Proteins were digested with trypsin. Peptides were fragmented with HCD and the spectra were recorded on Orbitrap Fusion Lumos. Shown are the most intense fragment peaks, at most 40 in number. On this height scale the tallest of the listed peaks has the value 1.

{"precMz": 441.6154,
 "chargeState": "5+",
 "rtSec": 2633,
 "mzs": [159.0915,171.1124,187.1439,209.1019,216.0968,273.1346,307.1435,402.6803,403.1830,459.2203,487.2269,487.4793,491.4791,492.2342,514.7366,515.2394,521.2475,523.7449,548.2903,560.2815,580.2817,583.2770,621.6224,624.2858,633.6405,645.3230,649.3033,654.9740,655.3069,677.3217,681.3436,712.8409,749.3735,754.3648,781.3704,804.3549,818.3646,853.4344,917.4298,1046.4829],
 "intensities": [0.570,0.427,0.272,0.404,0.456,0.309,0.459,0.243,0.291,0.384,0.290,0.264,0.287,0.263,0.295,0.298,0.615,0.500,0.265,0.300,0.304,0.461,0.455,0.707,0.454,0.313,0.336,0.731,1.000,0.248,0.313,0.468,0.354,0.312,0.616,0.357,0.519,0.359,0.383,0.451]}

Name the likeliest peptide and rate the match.
AGLTNWHAGHIEVGHGM(ox)IC(cam)K (confident, 99%)

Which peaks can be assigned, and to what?
159.0915 [W immonium], 171.1124 [int GL], 209.1019 [int HA], 216.0968 [int TN], 307.1435 [y2], 403.1830 [int HAGH], 459.2203 [y8^2], 514.7366 [b10-NH3^2], 515.2394 [b10-NH3^2 13C], 521.2475 [y14^3], 523.7449 [y9^2], 580.2817 [y10^2], 583.2770 [y15^3], 624.2858 [y5], 645.3230 [y12-CH4SO^2], 654.9740 [y17^3], 655.3069 [y17^3 13C], 677.3217 [y12^2], 712.8409 [y13^2], 749.3735 [y14-CH4SO^2], 754.3648 [y7-CH4SO], 781.3704 [y14^2], 818.3646 [y7], 853.4344 [y8-CH4SO], 917.4298 [y8], 1046.4829 [y9]